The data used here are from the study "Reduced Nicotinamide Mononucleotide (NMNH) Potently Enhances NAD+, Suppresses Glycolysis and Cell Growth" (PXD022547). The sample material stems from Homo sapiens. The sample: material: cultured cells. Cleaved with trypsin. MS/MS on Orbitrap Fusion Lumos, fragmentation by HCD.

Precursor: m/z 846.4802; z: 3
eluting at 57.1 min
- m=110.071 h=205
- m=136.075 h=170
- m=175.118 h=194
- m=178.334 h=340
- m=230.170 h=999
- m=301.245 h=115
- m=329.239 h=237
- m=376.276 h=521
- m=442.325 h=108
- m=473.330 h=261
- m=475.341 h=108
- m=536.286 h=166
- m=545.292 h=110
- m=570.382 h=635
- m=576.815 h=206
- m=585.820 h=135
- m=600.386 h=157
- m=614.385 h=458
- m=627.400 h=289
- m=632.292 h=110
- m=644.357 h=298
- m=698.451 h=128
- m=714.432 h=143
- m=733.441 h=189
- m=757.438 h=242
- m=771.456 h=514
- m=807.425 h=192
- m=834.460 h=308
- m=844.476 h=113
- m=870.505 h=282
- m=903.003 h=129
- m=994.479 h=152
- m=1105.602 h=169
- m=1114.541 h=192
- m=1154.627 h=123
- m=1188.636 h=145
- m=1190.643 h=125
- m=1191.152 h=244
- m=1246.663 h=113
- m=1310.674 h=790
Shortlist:
#1 [TMT6plex]-VLQYHK[TMT6plex]PVQASYFETLR | 99%
Elemental formula: C113[13C]8H187N27[15N]2O30
Precursor error: -0.8 ppm
Matched intensity: 50%
Bonds covered: 8 of 16
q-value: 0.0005
Taxon: Homo sapiens
Order taken from the database: P7-V8, Q9-L16
Peak annotations: 175.118 -> y(1) +R; 1114.541 -> y(9); 1310.674 -> y(11) +PV; 834.460 -> y(12)++ +K[TMT6plex]; 903.003 -> y(13)++ +H; 329.239 -> b(1) +[TMT6plex]-V; 442.325 -> b(2) +L; 570.382 -> b(3) +Q; 733.441 -> b(4) +Y; 870.505 -> b(5) +H; 614.385 -> b(6)++ +K[TMT6plex]; 301.245 -> a(1); 110.071 -> imm(H); 136.075 -> imm(Y); 230.170 -> intact tag